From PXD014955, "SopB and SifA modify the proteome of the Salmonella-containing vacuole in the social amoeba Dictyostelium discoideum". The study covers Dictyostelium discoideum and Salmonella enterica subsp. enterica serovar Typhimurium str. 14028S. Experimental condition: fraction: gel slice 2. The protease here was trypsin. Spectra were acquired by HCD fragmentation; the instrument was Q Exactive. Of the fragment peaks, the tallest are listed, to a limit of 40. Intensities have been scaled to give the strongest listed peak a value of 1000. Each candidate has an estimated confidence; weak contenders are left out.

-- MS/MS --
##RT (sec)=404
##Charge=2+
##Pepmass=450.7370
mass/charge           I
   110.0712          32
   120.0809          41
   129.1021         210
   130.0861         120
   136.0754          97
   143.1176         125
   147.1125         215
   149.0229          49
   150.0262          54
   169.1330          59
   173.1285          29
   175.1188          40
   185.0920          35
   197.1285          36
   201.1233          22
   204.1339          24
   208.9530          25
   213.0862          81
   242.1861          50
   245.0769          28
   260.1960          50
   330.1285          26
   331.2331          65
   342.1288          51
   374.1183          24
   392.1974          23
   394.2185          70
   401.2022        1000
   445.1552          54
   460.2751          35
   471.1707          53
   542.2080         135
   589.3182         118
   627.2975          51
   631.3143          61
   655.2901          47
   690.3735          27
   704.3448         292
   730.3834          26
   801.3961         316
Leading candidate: VPDEEALK
Conf.: 99%
Competing matches: none in contention
PTMs: none | Matched intensity: 80% | Cleavages seen: 7 of 7 | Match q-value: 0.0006 | Protein match: von Willebrand factor A domain-containing protein DDB_G0286969 (DDB_G0286969, C7G046) | Position in protein: 1344-1351 | Organism: Dictyostelium discoideum | Observed mass: 899.459 Da | Order taken from the database: none
Fragment assignments:
129.1021: y1-18
130.0861: y1-17
147.1125: y1
169.1330: a2
185.0920: int. PD-28
197.1285: b2
213.0862: int. PD
242.1861: y2-18
245.0769: int. DE
260.1960: y2
330.1285: int. EEA
331.2331: y3
342.1288: int. PDE
374.1183: int. DEE
392.1974: y7-18(2+)
401.2022: y7(2+)
445.1552: int. DEEA
460.2751: y4
471.1707: int. PDEE
542.2080: int. PDEEA
589.3182: y5
655.2901: int. PDEEAL
704.3448: y6
801.3961: y7